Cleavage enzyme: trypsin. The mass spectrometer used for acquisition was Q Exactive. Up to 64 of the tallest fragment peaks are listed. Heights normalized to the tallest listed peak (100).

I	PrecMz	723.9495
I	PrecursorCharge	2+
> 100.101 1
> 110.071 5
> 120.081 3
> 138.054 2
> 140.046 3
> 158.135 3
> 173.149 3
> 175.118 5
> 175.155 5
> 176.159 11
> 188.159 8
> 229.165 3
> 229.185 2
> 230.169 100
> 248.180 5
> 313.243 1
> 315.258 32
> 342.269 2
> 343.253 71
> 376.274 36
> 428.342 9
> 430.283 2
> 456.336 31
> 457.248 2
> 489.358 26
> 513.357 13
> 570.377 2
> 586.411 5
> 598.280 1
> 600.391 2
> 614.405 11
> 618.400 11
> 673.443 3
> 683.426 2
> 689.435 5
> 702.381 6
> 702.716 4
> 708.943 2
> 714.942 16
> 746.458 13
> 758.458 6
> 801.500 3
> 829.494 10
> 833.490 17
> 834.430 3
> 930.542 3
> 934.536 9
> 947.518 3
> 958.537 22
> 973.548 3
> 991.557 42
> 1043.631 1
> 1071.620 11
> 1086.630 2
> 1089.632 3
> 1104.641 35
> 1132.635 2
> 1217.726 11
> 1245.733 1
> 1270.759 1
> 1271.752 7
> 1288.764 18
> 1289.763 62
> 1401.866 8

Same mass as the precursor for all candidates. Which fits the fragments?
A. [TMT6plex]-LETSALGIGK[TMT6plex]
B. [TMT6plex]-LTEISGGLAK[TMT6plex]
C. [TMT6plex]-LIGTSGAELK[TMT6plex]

C, which is [TMT6plex]-LIGTSGAELK[TMT6plex].

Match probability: 0.99
Fragment matches:
230.169: cleaved tag
315.258: a1
343.253: b1
376.274: y1
428.342: a2
456.336: b2
489.358: y2
513.357: b3
586.411: a4
600.391: y3-18
614.405: b4
618.400: y3
683.426: b5-18
689.435: y4
714.942: parent-18(2+)
746.458: y5
758.458: b6
801.500: a7
829.494: b7
833.490: y6
930.542: a8
934.536: y7
958.537: b8
973.548: y8-18
991.557: y8
1043.631: a9
1071.620: b9
1086.630: y9-18
1104.641: y9